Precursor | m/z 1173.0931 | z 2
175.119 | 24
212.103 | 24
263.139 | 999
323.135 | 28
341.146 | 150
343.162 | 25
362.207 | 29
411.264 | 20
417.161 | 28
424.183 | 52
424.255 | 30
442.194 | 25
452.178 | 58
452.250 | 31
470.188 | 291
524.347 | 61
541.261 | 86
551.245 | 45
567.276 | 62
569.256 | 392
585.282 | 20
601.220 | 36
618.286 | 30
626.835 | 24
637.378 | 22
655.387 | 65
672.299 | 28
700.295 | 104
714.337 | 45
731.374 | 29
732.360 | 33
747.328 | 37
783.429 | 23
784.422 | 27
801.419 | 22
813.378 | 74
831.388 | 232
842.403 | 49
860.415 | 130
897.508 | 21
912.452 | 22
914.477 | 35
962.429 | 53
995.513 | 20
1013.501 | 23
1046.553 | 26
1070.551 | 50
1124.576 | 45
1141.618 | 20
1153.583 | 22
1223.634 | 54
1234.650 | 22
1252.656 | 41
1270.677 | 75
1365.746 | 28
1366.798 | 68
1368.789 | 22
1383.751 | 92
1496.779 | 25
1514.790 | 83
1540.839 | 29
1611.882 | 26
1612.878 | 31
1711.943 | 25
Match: ELGGIDFQPITVLMPGGEEVPF - 90%
Modifications: none; Theoretical neutral mass: 2344.1661 Da; Bonds covered: 9 of 21; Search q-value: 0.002; Neutral mass: 2344.172 Da; Peptide ends: one end was not made by the enzyme; Residues whose order the peaks leave open: E1-D6, P9-I10, T11-V12, P15-E19, P21-F22
Annotated peaks:
175.119 | 24 <n/a>
212.103 | 24 <internal PGG>
263.139 | 999 <y2>
323.135 | 28 <n/a>
341.146 | 150 <internal PGGE>
343.162 | 25 <internal GGID>
362.207 | 29 <y3>
411.264 | 20 <n/a>
417.161 | 28 <n/a>
424.183 | 52 <n/a>
424.255 | 30 <n/a>
442.194 | 25 <n/a>
452.178 | 58 <n/a>
452.250 | 31 <b5-H2O>
470.188 | 291 <internal PGGEE>
524.347 | 61 <internal PITVL>
541.261 | 86 <n/a>
551.245 | 45 <n/a>
567.276 | 62 <b6-H2O>
569.256 | 392 <internal PGGEEV>
585.282 | 20 <b6>
601.220 | 36 <n/a>
618.286 | 30 <n/a>
626.835 | 24 <n/a>
637.378 | 22 <n/a>
655.387 | 65 <internal PITVLM>
672.299 | 28 <n/a>
700.295 | 104 <n/a>
714.337 | 45 <n/a>
731.374 | 29 <n/a>
732.360 | 33 <b7>
747.328 | 37 <n/a>
783.429 | 23 <n/a>
784.422 | 27 <n/a>
801.419 | 22 <n/a>
813.378 | 74 <y8-H2O>
831.388 | 232 <y8>
842.403 | 49 <b8-H2O>
860.415 | 130 <b8>
897.508 | 21 <n/a>
912.452 | 22 <n/a>
914.477 | 35 <n/a>
962.429 | 53 <y9>
995.513 | 20 <n/a>
1013.501 | 23 <n/a>
1046.553 | 26 <n/a>
1070.551 | 50 <b10>
1124.576 | 45 <n/a>
1141.618 | 20 <n/a>
1153.583 | 22 <b11-H2O>
1223.634 | 54 <n/a>
1234.650 | 22 <n/a>
1252.656 | 41 <b12-H2O>
1270.677 | 75 <b12>
1365.746 | 28 <b13-H2O>
1366.798 | 68 <n/a>
1368.789 | 22 <n/a>
1383.751 | 92 <b13>
1496.779 | 25 <b14-H2O>
1514.790 | 83 <b14>
1540.839 | 29 <n/a>
1611.882 | 26 <n/a>
1612.878 | 31 <n/a>
1711.943 | 25 <n/a>

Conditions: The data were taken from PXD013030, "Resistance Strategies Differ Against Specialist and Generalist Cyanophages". Sample details: organism: Synechococcus; treatment: cyanophage infection. The proteins had been digested by trypsin. For these measurements the instrument was Q Exactive and fragmentation was done by HCD.